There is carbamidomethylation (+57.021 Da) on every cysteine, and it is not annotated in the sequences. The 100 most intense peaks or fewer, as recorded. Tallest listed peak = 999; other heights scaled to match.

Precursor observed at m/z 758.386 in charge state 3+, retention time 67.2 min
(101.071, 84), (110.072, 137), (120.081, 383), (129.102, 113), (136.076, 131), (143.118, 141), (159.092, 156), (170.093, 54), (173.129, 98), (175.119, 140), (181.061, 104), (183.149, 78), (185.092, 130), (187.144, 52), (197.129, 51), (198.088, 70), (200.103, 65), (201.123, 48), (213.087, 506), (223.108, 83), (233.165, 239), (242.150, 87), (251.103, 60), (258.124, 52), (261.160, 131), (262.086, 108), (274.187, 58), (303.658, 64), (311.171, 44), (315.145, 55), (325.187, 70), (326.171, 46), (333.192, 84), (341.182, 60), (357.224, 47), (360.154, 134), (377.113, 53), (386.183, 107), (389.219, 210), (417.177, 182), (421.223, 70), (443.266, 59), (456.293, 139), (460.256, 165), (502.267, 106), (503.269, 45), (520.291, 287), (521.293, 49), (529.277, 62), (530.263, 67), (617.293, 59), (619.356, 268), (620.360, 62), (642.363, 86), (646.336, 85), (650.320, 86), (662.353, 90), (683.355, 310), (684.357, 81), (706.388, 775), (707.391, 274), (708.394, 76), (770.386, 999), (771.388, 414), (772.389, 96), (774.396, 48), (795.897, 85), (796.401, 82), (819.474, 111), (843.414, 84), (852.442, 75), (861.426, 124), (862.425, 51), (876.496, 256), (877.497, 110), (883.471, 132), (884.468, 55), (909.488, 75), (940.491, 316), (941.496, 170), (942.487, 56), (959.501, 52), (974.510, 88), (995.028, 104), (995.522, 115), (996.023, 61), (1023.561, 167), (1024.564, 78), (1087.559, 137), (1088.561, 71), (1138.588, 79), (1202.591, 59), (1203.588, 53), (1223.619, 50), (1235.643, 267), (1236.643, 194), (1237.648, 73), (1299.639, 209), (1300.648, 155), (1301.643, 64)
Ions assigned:
| m/z | ion |
|---|---|
| 770.386 | y6 |
| 706.388 | y6-CH4SO |
| 213.087 | internal PD |
| 771.388 | y6 isotope |
| 120.081 | immonium F |
| 940.491 | y8 |
| 683.355 | y5 |
| 520.291 | y4 |
| 707.391 | y6-CH4SO isotope |
| 619.356 | y5-CH4SO |
| 1235.643 | y11-CH4SO |
| 876.496 | y8-CH4SO |
| 233.165 | a2 |
| 389.219 | b3 |
| 1299.639 | y11 |
| 1236.643 | y11-CH4SO isotope |
| 417.177 | internal PDFG |
| 941.496 | y8 isotope |
| 1023.561 | y9-CH4SO |
| 460.256 | b4 |
| 159.092 | immonium W |
| 1300.648 | y11 isotope |
| 175.119 | y1 |
| 456.293 | y4-CH4SO |
| 1087.559 | y9 |
| 360.154 | internal PDF |
| 883.471 | y7 |
| 136.076 | immonium Y |
| 261.160 | b2 |
| 185.092 | internal PD-CO |
| 861.426 | b7 |
| 819.474 | y7-CH4SO |
| 877.497 | y8-CH4SO isotope |
| 386.183 | internal QAW |
| 173.129 | internal SL-CO |
| 772.389 | y6 2nd isotope |
| 974.510 | b8 |
| 242.150 | internal IQ |
| 650.320 | y11²⁺ |
| 646.336 | b5 |
| 101.071 | immonium Q |
| 843.414 | b7-H2O |
| 223.108 | internal SY-CO |
| 684.357 | y5 isotope |
| 1138.588 | y10-CH4SO |
| 1024.564 | y9-CH4SO isotope |
| 708.394 | y6-CH4SO 2nd isotope |
| 1237.648 | y11-CH4SO 2nd isotope |
| 1088.561 | y9 isotope |
| 421.223 | y3 |
| 530.263 | internal PDFGI |
| 200.103 | internal QA |
| 1301.643 | y11 2nd isotope |
| 620.360 | y5-CH4SO isotope |
| 251.103 | internal SY |
| 617.293 | internal PDFGIS |
| 1202.591 | y10 |
| 274.187 | y2 |
| 884.468 | y7 isotope |
| 315.145 | internal WQ |
| 1203.588 | y10 isotope |
| 258.124 | internal AW |
| 862.425 | b7 isotope |
| 521.293 | y4 isotope |
| 201.123 | internal SL |
| 774.396 | b6 |
| 357.224 | y3-CH4SO |
| 326.171 | internal LPD |
Proposed peptide: FIQAWQSLPDFGISYVM(ox)VR (very high)
Mods: oxidation on M17
Molecular formula: C107H157N25O28S
Calculated mass: 2272.1351 Da
Share of listed intensity explained: 81%
Backbone bonds with an ion: 17 of 18
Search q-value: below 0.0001
From protein: Fermitin family homolog 3 (FERMT3, Q86UX7)
Residues: 543-561
Species: Homo sapiens
Order not fixed by the main ion series: F1-I2

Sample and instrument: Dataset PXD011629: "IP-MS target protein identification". Monoclonal antibodies were used to immunoprecipitate their target proteins from cell culture extracts, maize or zebrafish tissue lysates. The specific bands, identified by comparison with a negative antibody control on SDS-PAGE and Western blot, were excised and analysed by LC-MS/MS to identify the antigen. The proteins had been digested by trypsin. The fragmentation method was HCD.